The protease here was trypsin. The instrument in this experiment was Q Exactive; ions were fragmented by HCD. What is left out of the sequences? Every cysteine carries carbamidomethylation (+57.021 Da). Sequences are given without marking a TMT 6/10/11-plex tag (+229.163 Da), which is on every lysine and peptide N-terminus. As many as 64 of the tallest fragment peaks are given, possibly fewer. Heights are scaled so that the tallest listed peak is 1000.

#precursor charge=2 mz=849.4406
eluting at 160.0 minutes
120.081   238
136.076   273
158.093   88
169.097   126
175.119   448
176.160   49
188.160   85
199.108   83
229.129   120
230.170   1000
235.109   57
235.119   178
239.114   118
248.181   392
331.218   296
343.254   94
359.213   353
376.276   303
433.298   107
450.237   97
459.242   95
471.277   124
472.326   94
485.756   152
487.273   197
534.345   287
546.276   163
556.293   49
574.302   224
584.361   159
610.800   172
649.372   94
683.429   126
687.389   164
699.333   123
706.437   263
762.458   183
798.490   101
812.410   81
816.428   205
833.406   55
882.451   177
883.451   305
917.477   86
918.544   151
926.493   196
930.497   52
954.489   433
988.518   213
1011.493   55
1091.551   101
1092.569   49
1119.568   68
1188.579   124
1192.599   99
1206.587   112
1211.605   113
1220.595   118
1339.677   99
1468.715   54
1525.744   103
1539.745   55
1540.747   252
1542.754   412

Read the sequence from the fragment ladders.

The precursor ion at m/z 849.4406 carries charge 2+, so its neutral mass is 1696.867 Da.

In the y series, reading runs from the C-terminus and begins at water plus a proton (19.018):
y1 175.119: +156.101 = R
y ion 882.451: +707.332 = an unread stretch
y ion 1011.493: +129.042 = E
y ion 1211.605: +200.112 = possibly L/I + S, or T + V
y ion 1339.677: +128.072 = Q
Last y ion to whole peptide (MH+): 358.20 = a mass that would fit E, after taking off the terminal +229.16

Stepping through the b ions from the N-terminus, beginning from a proton (1.007):
b1 359.213: +358.206 = a mass that would fit E, after taking off the terminal +229.16
b2 487.273: +128.060 = Q
b3 574.302: +87.029 = S
b4 687.389: +113.087 = L/I
b5 816.428: +129.039 = E
b6 917.477: +101.049 = T
b7 988.518: +71.041 = A
b8 1119.568: +131.050 = M
b9 1206.587: +87.019 = S

Given the precursor mass, the b ion at 1206.587 and the y ion at 175.119 break bonds that are 317.18 apart: an unread stretch

What the steps support is (358.206 Da)QSLETAMS(317.18 Da)R; they leave the rest open. I and L are not distinguished.

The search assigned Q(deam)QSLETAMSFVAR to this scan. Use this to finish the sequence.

- (tmt)-Q(deam): calculated 358.206, observed 358.206
- FVA: calculated 317.174, observed 317.18
The peptide's calculated mass is 1696.866 Da.

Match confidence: near certain
Ions assigned: 120.081: imm(F), 158.093: y1-NH3, 175.119: y1, 229.129: y2-NH3, 230.170: tag ion, 331.218: a1, 359.213: b1, 487.273: b2, 556.293: b3-H2O, 574.302: b3, 687.389: b4, 816.428: b5, 882.451: y8, 917.477: b6, 988.518: b7, 1011.493: y9, 1119.568: b8, 1188.579: b9-H2O, 1206.587: b9, 1211.605: y11, 1339.677: y12